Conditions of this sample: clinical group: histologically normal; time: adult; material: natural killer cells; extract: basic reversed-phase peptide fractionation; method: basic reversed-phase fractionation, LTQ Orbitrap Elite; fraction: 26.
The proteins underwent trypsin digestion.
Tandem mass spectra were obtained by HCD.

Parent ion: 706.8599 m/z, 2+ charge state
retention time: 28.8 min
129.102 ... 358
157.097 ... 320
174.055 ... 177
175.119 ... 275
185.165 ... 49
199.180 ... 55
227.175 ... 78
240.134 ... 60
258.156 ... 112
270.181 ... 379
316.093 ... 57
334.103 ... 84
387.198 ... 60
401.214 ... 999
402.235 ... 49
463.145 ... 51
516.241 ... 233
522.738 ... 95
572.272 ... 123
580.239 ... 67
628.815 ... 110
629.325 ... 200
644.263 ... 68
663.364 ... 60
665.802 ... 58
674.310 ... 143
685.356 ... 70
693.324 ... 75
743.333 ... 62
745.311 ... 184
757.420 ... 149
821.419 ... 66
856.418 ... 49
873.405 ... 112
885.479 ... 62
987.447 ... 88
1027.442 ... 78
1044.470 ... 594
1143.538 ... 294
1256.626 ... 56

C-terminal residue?
The residue is arginine (R).

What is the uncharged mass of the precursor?
The expression (m/z − 1.00728) × 2 evaluates to 1411.705 Da.

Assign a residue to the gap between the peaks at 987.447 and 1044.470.
Subtraction gives 57.023, which matches the residue mass of glycine (G) (57.021).

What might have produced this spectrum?
[+43.0058]-ILVGNKNDDPER
How sure: 0.99

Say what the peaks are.
y1+ at 175.119, y3+ at 401.214, y4+ at 516.241, y6+ at 745.311, y7+ at 873.405, y8+ at 987.447, y9+ at 1044.470, y9++ at 522.738, y10+ at 1143.538, y10++ at 572.272, y11+ at 1256.626, y11++ at 628.815, b1+ at 157.097, b2+ at 270.181, y9-NH3+ at 1027.442, a1+ at 129.102